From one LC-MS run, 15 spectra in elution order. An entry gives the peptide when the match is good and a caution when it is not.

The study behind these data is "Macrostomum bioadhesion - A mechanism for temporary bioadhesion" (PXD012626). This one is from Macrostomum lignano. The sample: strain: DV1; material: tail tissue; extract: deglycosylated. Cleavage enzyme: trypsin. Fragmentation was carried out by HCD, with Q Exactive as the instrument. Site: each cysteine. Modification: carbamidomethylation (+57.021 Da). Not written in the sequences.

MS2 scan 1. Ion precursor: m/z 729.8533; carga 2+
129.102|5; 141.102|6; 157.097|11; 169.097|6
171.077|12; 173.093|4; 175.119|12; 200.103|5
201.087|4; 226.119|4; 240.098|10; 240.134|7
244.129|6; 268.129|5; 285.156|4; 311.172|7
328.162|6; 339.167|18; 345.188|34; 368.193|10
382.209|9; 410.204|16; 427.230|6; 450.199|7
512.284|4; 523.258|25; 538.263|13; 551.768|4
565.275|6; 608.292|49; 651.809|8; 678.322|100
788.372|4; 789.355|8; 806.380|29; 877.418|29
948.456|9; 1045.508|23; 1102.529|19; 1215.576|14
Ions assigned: 175.119 [y1], 345.188 [y3], 565.275 [y5], 678.322 [y6], 806.380 [y7], 877.418 [y8], 948.456 [y9], 1045.508 [y10], 523.258 [y10++], 1102.529 [y11], 551.768 [y11++], 1215.576 [y12], 608.292 [y12++], 651.809 [y13++], 157.097 [b2], 244.129 [b3], 328.162 [y3-NH3], 789.355 [y7-NH3], 226.119 [b3-H2O], 339.167 [b4-H2O], 129.102 [a2], 141.102 [PA-CO internal], 169.097 [PA internal], 171.077 [P(+15.99)G internal], 173.093 [SP(+15.99)-CO internal], 200.103 [AQ internal], 201.087 [SP(+15.99) internal], 240.134 [PAA internal], 268.129 [P(+15.99)GP internal], 368.193 [PAAQ internal], 410.204 [P(+15.99)GPAA internal], 538.263 [P(+15.99)GPAAQ internal]
Candidate sequences:
1) VGSP(+15.99)GPAAQP(+15.99)GYP(+15.99)GR [75%]
2) none of these [25%]

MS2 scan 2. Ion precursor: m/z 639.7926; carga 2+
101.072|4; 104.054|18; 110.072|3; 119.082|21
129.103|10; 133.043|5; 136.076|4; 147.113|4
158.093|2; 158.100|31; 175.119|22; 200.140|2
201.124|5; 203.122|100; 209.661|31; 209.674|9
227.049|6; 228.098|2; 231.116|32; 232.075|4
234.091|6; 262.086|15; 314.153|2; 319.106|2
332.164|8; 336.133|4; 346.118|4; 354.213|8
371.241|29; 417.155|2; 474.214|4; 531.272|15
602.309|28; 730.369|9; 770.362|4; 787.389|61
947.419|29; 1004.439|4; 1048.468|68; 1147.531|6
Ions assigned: 175.119 [y1], 371.241 [y3], 531.272 [y4], 602.309 [y5], 730.369 [y6], 787.389 [y7], 947.419 [y8], 474.214 [y8++], 1048.468 [y9], 1147.531 [y10], 231.116 [b2], 332.164 [b3], 158.093 [y1-NH3], 354.213 [y3-NH3], 770.362 [y7-NH3], 314.153 [b3-H2O], 203.122 [a2], 201.124 [VT internal], 232.075 [AC internal], 234.091 [TC-CO internal], 262.086 [TC internal], 319.106 [TCG internal], 346.118 [CGQ internal], 417.155 [CGQA internal], 101.072 [immonium Q], 104.054 [immonium M], 133.043 [immonium C(cam)]
Candidate sequences:
1) MVTCGQACPVR [99%]

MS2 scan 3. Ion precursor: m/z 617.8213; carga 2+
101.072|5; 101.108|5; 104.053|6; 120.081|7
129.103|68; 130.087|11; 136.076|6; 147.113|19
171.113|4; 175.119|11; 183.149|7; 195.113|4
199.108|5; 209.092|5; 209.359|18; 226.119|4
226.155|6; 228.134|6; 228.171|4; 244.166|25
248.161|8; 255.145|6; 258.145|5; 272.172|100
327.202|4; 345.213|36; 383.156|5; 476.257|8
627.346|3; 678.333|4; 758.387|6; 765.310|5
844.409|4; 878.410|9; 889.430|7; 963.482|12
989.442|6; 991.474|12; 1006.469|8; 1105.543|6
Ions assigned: 147.113 [y1], 248.161 [y2], 345.213 [y3], 476.257 [y4], 678.333 [y6], 878.410 [y8], 1006.469 [y9], 1105.543 [y10], 228.171 [b2], 627.346 [b6], 758.387 [b7], 889.430 [b8], 129.103 [y1-H2O], 130.087 [y1-NH3], 327.202 [y3-H2O], 989.442 [y9-NH3], 101.108 [a1], 101.072 [immonium Q], 104.053 [immonium M]
Candidate sequences:
1) KVQAEAMMPTK as its M+1 isotope [99%]

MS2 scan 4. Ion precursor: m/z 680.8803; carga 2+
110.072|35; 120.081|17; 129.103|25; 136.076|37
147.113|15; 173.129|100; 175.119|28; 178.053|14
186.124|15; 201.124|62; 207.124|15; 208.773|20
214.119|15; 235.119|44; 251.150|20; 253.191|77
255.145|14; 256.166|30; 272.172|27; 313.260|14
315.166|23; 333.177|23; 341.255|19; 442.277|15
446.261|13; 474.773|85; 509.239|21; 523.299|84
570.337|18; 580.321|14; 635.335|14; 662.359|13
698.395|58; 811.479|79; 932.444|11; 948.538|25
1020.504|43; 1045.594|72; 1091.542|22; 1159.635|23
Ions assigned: 175.119 [y1], 272.172 [y2], 442.277 [y4], 570.337 [y5], 698.395 [y6], 811.479 [y7], 948.538 [y8], 474.773 [y8++], 1045.594 [y9], 523.299 [y9++], 1159.635 [y10], 580.321 [y10++], 201.124 [b2], 315.166 [b3], 662.359 [b6], 255.145 [y2-NH3], 173.129 [a2], 186.124 [VN-CO internal], 207.124 [PH-CO internal], 214.119 [VN internal], 235.119 [PH internal], 251.150 [HL internal], 110.072 [immonium H]
Candidate sequences:
1) TVNPHLQQGLPR as its M+1 isotope [99%]
From protein: Uncharacterized protein (BOX15_Mlig020109g1, A0A267F8R1)

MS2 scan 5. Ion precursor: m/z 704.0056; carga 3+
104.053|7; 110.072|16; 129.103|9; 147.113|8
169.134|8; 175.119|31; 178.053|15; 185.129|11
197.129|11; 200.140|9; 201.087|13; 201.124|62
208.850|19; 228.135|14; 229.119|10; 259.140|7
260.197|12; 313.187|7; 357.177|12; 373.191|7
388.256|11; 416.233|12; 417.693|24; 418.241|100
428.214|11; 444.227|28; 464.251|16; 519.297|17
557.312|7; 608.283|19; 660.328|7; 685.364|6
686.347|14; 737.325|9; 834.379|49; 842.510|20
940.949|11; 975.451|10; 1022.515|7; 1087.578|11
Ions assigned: 175.119 [y1], 608.283 [y5], 737.325 [y6], 834.379 [y7], 417.693 [y7++], 940.949 [y17++], 229.119 [b2], 201.124 [a2], 110.072 [immonium H]
Candidate sequences:
1) DLPVLHHSSSTTPESCVSR as its M+1 isotope [90%]

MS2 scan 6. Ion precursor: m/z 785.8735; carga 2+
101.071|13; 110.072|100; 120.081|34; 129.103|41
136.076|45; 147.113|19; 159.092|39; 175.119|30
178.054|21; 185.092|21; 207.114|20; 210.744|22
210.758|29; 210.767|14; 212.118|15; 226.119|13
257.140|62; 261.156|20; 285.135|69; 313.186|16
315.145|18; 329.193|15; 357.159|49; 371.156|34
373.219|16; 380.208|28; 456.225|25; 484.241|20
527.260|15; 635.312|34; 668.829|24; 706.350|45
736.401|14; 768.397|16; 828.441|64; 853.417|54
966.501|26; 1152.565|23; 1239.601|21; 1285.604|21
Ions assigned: 175.119 [y1], 635.312 [y7], 706.350 [y8], 853.417 [y9], 966.501 [y10], 1152.565 [y12], 1239.601 [y13], 668.829 [y14++], 207.114 [a2], 371.156 [PSGE internal], 484.241 [PSGEL internal], 120.081 [immonium F], 136.076 [immonium Y]
Candidate sequences:
1) YAPSGELFASAGSTGR [90%]

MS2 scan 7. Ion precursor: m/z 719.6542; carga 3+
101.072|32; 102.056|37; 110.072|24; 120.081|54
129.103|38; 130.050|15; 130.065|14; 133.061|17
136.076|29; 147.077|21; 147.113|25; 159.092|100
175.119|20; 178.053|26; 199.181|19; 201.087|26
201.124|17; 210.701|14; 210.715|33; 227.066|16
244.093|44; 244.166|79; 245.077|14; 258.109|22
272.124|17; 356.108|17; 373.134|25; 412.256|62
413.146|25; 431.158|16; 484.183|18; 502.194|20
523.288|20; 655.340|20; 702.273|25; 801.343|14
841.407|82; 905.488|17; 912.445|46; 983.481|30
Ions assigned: 147.113 [y1], 244.166 [y2], 412.256 [y4], 655.340 [y6], 841.407 [y8], 912.445 [y9], 983.481 [y10], 245.077 [b2], 431.158 [b3], 502.194 [b4], 702.273 [b6], 801.343 [b7], 129.103 [y1-H2O], 523.288 [y5-NH3], 227.066 [b2-H2O], 413.146 [b3-H2O], 484.183 [b4-H2O], 102.056 [a1], 201.087 [AE internal], 244.093 [DQ internal], 258.109 [QE internal], 272.124 [AEA internal], 373.134 [DQE internal], 101.072 [immonium Q], 159.092 [immonium W]
Candidate sequences:
1) EDWAEAVDQEAAGEDQPAPK as its M+1 isotope [99%]

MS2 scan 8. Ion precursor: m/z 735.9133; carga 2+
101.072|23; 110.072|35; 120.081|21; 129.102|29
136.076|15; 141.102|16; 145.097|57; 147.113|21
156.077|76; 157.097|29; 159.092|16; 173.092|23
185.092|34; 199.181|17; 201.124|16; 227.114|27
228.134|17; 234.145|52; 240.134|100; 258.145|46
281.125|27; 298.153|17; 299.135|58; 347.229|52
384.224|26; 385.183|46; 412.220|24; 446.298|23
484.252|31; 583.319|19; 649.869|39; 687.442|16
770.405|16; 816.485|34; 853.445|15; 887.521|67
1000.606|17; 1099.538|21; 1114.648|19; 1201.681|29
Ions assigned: 147.113 [y1], 234.145 [y2], 347.229 [y3], 446.298 [y4], 687.442 [y6], 816.485 [y7], 887.521 [y8], 1000.606 [y9], 1114.648 [y10], 1201.681 [y11], 649.869 [y12++], 173.092 [b2], 129.102 [y1-H2O], 145.097 [a2], 281.125 [PSN-H2O internal], 299.135 [PSN internal], 412.220 [PSNL internal], 101.072 [immonium Q]
Candidate sequences:
1) TAPSNLAEQLVLSK [99%]

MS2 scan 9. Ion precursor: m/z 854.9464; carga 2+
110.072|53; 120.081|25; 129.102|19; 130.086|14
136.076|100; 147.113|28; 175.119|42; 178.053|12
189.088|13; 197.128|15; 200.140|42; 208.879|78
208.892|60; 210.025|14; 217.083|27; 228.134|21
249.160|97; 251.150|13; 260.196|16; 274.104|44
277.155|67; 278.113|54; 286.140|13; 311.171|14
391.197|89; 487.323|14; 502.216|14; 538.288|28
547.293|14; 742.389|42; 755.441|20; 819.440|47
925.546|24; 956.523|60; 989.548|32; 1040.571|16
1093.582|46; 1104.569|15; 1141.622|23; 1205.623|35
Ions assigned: 175.119 [y1], 742.389 [y6], 956.523 [y8], 1093.582 [y9], 547.293 [y9++], 217.083 [b2], 274.104 [b3], 502.216 [b5], 538.288 [y9-H2O++], 189.088 [a2], 286.140 [GLD internal], 110.072 [immonium H], 136.076 [immonium Y]
Candidate sequences:
1) SEGLDLHTIGYAIYR as its M+1 isotope [90%]

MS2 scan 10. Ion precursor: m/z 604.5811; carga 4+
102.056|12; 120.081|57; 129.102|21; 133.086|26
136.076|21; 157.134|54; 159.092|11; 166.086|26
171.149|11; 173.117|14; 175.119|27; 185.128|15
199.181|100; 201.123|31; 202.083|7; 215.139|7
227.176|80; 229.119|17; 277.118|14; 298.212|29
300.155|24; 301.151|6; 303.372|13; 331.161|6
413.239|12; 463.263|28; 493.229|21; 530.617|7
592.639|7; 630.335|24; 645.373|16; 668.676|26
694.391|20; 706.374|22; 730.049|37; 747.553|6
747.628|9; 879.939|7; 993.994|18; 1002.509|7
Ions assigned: 175.119 [y1], 645.373 [y5], 694.391 [y10++], 463.263 [y10+++], 530.617 [y12+++], 592.639 [y14+++], 630.335 [y15+++], 1002.509 [y16++], 668.676 [y16+++], 706.374 [y17+++], 730.049 [y18+++], 227.176 [b2], 298.212 [b3], 879.939 [y14-NH3++], 993.994 [y16-NH3++], 199.181 [a2], 157.134 [LA-CO internal], 185.128 [LA internal], 201.123 [ID-CO internal], 229.119 [ID internal], 300.155 [AID internal], 413.239 [LAID internal], 120.081 [immonium F], 136.076 [immonium Y], 159.092 [immonium W]
Candidate sequences:
1) LLAIDIADSDWRPFRPPYLR as its M+1 isotope [90%]

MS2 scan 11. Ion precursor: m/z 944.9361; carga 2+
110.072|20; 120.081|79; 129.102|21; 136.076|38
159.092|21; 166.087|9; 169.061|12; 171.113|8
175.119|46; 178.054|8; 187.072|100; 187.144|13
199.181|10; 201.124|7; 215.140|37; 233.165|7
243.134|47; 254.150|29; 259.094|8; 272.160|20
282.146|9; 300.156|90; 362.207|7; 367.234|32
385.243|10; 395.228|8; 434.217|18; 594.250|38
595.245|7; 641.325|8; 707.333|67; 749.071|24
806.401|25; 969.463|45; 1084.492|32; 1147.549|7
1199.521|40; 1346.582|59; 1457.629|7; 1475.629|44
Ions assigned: 175.119 [y1], 434.217 [y3], 594.250 [y4], 707.333 [y5], 806.401 [y6], 969.463 [y7], 1084.492 [y8], 1199.521 [y9], 1346.582 [y10], 1475.629 [y11], 187.072 [b2], 300.156 [b3], 1457.629 [y11-H2O], 169.061 [b2-H2O], 282.146 [b3-H2O], 395.228 [b4-H2O], 272.160 [a3], 171.113 [GI internal], 215.140 [IE-CO internal], 243.134 [IE internal], 120.081 [immonium F], 136.076 [immonium Y]
Candidate sequences:
1) EGIIEFDDYVLCCVR as its M+1 isotope [99%]

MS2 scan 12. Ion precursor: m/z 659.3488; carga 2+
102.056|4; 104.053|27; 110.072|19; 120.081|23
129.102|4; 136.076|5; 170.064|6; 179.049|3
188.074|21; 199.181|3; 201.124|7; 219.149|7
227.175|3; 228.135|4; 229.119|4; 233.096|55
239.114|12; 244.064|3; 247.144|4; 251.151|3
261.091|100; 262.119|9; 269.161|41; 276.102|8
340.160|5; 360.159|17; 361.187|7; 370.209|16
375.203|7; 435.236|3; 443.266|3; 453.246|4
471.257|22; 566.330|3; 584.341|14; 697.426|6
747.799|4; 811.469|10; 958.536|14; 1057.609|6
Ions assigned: 269.161 [y2], 370.209 [y3], 471.257 [y4], 584.341 [y5], 697.426 [y6], 811.469 [y7], 958.536 [y8], 1057.609 [y9], 261.091 [b2], 360.159 [b3], 251.151 [y2-H2O], 453.246 [y4-H2O], 566.330 [y5-H2O], 233.096 [a2], 199.181 [LL-CO internal], 201.124 [EV-CO internal], 219.149 [VF-CO internal], 227.175 [LL internal], 228.135 [NL internal], 229.119 [EV internal], 239.114 [TH internal], 247.144 [VF internal], 262.119 [FN internal], 340.160 [TTH internal], 361.187 [VFN internal], 375.203 [FNL internal], 102.056 [immonium E], 104.053 [immonium M], 110.072 [immonium H], 120.081 [immonium F]
Candidate sequences:
1) MEVFNLLTTHI [99%]

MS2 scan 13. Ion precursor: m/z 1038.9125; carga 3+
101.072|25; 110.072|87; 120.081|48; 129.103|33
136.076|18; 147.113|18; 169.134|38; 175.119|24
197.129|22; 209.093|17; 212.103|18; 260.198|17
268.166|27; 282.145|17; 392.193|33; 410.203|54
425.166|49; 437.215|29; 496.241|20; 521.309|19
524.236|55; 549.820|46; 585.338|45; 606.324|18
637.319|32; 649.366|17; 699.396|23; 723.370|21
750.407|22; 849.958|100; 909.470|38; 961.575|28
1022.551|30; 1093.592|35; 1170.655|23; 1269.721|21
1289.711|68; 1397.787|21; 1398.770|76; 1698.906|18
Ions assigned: 147.113 [y1], 260.198 [y2], 521.309 [y4], 723.370 [y6], 909.470 [y8], 1022.551 [y9], 1093.592 [y10], 1289.711 [y12], 1698.906 [y16], 849.958 [y16++], 129.103 [y1-H2O], 209.093 [b2-NH3], 425.166 [b4-NH3], 524.236 [b5-NH3], 637.319 [b6-NH3], 750.407 [b7-NH3], 961.575 [b9-H2O], 549.820 [b10-H2O++], 1170.655 [b11-NH3], 585.338 [b11-H2O++], 1269.721 [b12-NH3], 1397.787 [b13-H2O], 1398.770 [b13-NH3], 699.396 [b13-H2O++], 101.072 [a1], 169.134 [PV-CO internal], 197.129 [PV internal], 268.166 [PVA internal], 282.145 [PPS internal], 410.203 [PPSQ internal], 437.215 [HAVE internal], 606.324 [PPSQPV internal], 110.072 [immonium H], 120.081 [immonium F]
Candidate sequences:
1) QPTDVLLLVHAVEPPSQPVALSVSDNFLK as its M+1 isotope [75%]
2) Q(+0.98)PTDVLLLVHAVEPPSQPVALSVSDNFLK [15%]

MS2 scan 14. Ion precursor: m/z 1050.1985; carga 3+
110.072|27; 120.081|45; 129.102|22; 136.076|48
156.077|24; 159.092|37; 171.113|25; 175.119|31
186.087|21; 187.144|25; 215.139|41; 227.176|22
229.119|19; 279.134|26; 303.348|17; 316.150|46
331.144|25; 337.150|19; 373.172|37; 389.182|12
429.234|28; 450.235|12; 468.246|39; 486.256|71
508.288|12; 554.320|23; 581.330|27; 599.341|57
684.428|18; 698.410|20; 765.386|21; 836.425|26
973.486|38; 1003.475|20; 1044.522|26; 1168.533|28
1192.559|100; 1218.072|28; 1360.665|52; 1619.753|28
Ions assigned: 175.119 [y1], 508.288 [y4], 765.386 [y6], 836.425 [y7], 973.486 [y8], 1044.522 [y9], 1360.665 [y13], 1619.753 [y15], 1003.475 [y19++], 1168.533 [y22++], 1218.072 [y23++], 171.113 [b2], 486.256 [b5], 599.341 [b6], 468.246 [b5-H2O], 581.330 [b6-H2O], 227.176 [LI internal], 229.119 [DL internal], 316.150 [ISD internal], 331.144 [CGL internal], 373.172 [GISD internal], 429.234 [ISDL internal], 110.072 [immonium H], 136.076 [immonium Y]
Candidate sequences:
1) LGISDLIVCGLATDVCVGSTAAHAQELGYR as its M+2 isotope [90%]

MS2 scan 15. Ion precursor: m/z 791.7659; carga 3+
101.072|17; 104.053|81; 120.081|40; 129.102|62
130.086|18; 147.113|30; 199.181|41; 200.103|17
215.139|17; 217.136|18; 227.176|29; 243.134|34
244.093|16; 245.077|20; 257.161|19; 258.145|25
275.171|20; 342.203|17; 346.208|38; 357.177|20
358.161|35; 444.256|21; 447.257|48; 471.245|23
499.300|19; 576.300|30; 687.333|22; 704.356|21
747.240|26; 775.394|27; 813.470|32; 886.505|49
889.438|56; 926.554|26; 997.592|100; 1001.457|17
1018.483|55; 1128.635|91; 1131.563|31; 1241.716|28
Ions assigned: 147.113 [y1], 275.171 [y2], 346.208 [y3], 447.257 [y4], 576.300 [y5], 704.356 [y6], 775.394 [y7], 889.438 [y8], 1018.483 [y9], 1131.563 [y10], 813.470 [b7], 926.554 [b8], 997.592 [b9], 499.300 [b9++], 1128.635 [b10], 1241.716 [b11], 129.102 [y1-H2O], 130.086 [y1-NH3], 257.161 [y2-H2O], 258.145 [y2-NH3], 687.333 [y6-NH3], 1001.457 [y9-NH3], 199.181 [IL-CO internal], 200.103 [AQ internal], 215.139 [LT internal], 227.176 [IL internal], 243.134 [EI internal], 244.093 [EN internal], 357.177 [LEN internal], 358.161 [VEE internal], 471.245 [VEEI internal], 101.072 [immonium Q], 104.053 [immonium M]
Candidate sequences:
1) KLTVEEILAMLLENAQETAQK as its M+1 isotope [99%]